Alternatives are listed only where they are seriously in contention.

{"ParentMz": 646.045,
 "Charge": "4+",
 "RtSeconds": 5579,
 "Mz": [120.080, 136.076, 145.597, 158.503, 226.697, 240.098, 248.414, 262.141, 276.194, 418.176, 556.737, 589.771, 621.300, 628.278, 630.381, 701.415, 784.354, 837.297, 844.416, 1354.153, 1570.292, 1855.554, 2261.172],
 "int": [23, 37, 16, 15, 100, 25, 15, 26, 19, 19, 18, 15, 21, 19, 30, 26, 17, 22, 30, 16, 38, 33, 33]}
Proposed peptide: C[+57.0215]KEYSDDKVQLAMQTYEMVDK
Match confidence: 0.60
Alternative assignments: none
Fragment assignments: {"262.141": "y2 +DK", "621.300": "y5 +EMV", "784.354": "y6 +Y", "418.176": "b3 +C[+57.0215]KE", "136.076": "imm. Y"}

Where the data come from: The specimen is from Homo sapiens. Recorded for this sample: strain: HEK293T; material: nuclear extract; extract: pull-down with biotinylated G4-containing core promoter DNA; treatment: vehicle (DMSO). Enzyme used for proteolysis: trypsin. Instrument used: Orbitrap Exploris 480. Fragmentation used: HCD.